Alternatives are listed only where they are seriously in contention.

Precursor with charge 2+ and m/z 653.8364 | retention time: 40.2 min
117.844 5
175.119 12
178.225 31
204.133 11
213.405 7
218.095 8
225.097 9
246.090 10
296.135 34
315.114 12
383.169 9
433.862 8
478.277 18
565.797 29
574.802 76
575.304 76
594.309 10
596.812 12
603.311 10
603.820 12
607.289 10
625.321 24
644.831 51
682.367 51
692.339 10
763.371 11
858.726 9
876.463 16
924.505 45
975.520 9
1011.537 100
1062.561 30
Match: TGHSK[GG]GFGFVR, near certain, 99%
Modifications: a diglycine remnant of ubiquitin on K5
Molecular formula: C58H87N19O16
Calculated mass: 1305.6578 Da
Error: +0.3 ppm
Matched intensity: 70%
Bonds covered: 7 of 10
Protein: TAR DNA-binding protein 43 (TARDBP, Q13148)
Measured neutral mass: 1305.658 Da
Explained peaks: 175.119 = y1 | 225.097 = int HS | 296.135 = b3 | 383.169 = b4 | 478.277 = y4 | 565.797 = y9-H2O++ | 574.802 = y9++ | 575.304 = y9++ M+1 | 594.309 = y10-H2O++ | 603.311 = y10++ | 607.289 = b5-H2O | 644.831 = precursor-H2O++ | 682.367 = y6 | 924.505 = y7 | 1011.537 = y8

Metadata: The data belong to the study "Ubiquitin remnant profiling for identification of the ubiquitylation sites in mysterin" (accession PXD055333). This sample is of Homo sapiens origin. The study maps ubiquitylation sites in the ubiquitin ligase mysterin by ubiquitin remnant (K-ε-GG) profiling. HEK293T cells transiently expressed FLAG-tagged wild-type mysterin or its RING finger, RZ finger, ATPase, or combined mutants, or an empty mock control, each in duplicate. Sample details: strain: HEK293T; material: cells; genotype: mysterin RZ finger mutant (H4509A) overexpression; extract: K-ε-GG ubiquitin remnant peptide enrichment. The protease here was trypsin. For these measurements the instrument was Orbitrap Fusion Lumos and fragmentation was done by HCD.